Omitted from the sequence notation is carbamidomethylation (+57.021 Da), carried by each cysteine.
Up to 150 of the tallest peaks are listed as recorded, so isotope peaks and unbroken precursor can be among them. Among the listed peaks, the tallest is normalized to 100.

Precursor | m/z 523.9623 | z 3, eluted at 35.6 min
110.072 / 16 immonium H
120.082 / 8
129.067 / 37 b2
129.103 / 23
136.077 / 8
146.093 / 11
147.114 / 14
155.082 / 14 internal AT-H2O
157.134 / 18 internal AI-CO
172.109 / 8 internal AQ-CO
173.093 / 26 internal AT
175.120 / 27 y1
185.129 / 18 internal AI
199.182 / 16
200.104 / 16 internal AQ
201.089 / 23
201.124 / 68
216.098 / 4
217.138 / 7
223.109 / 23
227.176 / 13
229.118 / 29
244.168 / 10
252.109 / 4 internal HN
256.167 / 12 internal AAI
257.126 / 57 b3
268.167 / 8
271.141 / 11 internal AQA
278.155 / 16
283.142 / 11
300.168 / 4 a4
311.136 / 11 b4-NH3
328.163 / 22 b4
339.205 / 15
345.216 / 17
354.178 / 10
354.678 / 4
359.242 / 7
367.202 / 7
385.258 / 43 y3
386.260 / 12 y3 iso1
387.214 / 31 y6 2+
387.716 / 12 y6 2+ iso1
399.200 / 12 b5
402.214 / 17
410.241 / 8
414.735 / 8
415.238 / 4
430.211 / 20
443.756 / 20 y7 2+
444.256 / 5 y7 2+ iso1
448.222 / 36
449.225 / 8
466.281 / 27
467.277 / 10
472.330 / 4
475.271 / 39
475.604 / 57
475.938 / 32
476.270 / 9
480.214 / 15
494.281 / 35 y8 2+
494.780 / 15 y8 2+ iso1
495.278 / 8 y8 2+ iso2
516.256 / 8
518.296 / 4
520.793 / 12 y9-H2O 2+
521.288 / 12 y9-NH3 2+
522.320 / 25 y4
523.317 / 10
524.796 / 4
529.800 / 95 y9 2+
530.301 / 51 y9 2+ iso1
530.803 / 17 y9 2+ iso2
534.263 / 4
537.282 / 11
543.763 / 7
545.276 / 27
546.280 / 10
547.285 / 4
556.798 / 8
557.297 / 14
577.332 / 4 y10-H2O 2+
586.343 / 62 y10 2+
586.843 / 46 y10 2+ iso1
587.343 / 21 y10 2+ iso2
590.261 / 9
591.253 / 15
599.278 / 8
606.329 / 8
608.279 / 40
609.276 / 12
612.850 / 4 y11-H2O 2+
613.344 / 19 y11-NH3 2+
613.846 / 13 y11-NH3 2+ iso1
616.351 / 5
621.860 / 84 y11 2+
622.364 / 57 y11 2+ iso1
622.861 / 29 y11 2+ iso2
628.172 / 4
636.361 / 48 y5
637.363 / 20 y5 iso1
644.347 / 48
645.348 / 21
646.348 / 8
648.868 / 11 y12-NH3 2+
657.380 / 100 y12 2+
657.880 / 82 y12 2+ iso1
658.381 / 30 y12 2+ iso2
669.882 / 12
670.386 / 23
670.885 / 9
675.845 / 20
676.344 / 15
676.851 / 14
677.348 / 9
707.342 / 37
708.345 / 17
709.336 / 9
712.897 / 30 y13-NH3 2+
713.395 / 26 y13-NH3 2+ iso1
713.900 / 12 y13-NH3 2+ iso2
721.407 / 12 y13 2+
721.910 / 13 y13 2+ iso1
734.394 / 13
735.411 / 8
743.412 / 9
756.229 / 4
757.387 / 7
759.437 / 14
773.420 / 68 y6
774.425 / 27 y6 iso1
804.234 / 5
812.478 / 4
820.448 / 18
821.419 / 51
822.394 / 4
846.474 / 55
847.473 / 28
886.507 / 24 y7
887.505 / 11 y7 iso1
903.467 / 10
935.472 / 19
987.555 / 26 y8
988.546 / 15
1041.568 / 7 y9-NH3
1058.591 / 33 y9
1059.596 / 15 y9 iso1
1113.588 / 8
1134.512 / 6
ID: GAQAAIATLHNHPLR
Assignment confidence: 99%
Chemical formula: C68H112N24O19
Precursor error: +7.3 ppm
Bond coverage: 12 of 14
Protein match: Dead end protein homolog 1 (DND1, Q8IYX4)
Position in protein: 110-124
Taxon: Homo sapiens
Neutral mass: 1568.865 Da

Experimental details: Material from Homo sapiens was analysed. Digestion of the proteins employed trypsin. Method used for fragmentation: HCD.